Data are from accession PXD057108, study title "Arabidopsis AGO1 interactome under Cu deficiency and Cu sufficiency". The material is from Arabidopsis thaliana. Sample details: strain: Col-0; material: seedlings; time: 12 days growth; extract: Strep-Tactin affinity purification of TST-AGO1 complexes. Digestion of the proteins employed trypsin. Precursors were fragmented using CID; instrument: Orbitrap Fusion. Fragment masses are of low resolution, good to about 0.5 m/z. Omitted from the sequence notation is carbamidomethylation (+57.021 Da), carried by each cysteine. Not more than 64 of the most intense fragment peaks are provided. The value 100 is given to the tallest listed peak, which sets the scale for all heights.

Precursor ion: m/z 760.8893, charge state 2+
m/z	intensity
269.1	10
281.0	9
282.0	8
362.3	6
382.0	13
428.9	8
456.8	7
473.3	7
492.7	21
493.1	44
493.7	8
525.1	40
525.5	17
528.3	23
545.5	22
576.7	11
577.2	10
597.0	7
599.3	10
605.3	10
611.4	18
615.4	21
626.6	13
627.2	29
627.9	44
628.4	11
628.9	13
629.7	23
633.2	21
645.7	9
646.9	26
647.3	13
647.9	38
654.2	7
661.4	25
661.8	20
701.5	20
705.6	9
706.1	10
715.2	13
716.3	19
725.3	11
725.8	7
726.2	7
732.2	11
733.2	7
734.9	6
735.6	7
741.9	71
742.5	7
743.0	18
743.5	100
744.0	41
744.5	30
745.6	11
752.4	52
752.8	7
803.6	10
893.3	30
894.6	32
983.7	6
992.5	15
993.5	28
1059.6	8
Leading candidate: AQSNKVSTGASSNAAK
Match probability: 99%
Mods: none | Chemical formula: C60H105N21O25 | Precursor mass error: +3.3 ppm | Matched intensity: 16% | Backbone bonds with an ion: 4 of 15 | Order not fixed by the main ion series: Q2-V6, T8-G9, A10-K16
Assigned peaks:
627.9,b6
647.9,y7
715.2,b7
725.3,y15²⁺
752.4,parent-NH3²⁺
893.3,y10